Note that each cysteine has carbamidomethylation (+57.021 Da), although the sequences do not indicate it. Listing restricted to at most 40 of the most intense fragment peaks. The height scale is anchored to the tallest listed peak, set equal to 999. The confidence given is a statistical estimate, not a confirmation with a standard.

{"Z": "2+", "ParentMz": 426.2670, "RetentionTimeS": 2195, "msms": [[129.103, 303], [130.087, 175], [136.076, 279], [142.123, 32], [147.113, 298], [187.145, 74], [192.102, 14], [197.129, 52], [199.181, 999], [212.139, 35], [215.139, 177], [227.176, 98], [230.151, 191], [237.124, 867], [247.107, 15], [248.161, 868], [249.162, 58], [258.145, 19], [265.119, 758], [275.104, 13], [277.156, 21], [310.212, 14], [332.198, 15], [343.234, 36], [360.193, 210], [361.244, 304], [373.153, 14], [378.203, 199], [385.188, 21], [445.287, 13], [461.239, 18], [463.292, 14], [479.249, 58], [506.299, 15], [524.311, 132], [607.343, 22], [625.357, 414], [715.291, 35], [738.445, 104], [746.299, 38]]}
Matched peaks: 147.113 (y1 +K); 248.161 (y2 +T); 361.244 (y3 +I); 524.311 (y4 +Y); 625.357 (y5 +T); 738.445 (y6 +I); 227.176 (b2 +LI); 129.103 (y1-H2O); 130.087 (y1-NH3); 230.151 (y2-H2O); 343.234 (y3-H2O); 506.299 (y4-H2O); 607.343 (y5-H2O); 310.212 (b3-H2O); 199.181 (a2); 187.145 (int. IT-CO); 197.129 (int. IT-H2O); 215.139 (int. IT); 237.124 (int. TY-CO); 247.107 (int. TY-H2O); 249.162 (int. YI-CO); 265.119 (int. TY); 277.156 (int. YI); 360.193 (int. ITY-H2O); 378.203 (int. ITY); 479.249 (int. TYIT); 136.076 (imm(Y))
Proposed peptides:
1. LITYITK (99%)
Formula: C41H70N8O11; Calculated monoisotopic mass: 850.5164 Da; Mass error: +3.6 ppm; Intensity explained: 96%; Measured neutral mass: 850.519 Da; Order taken from the database: none

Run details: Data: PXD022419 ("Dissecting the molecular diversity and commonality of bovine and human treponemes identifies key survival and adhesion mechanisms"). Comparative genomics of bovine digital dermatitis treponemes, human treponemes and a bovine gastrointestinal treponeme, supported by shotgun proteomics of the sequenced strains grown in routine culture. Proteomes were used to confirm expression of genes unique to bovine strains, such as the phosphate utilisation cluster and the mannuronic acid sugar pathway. Sample conditions: material: cell pellet. The protein sample was treated with trypsin for digestion. MS/MS acquired on Q Exactive.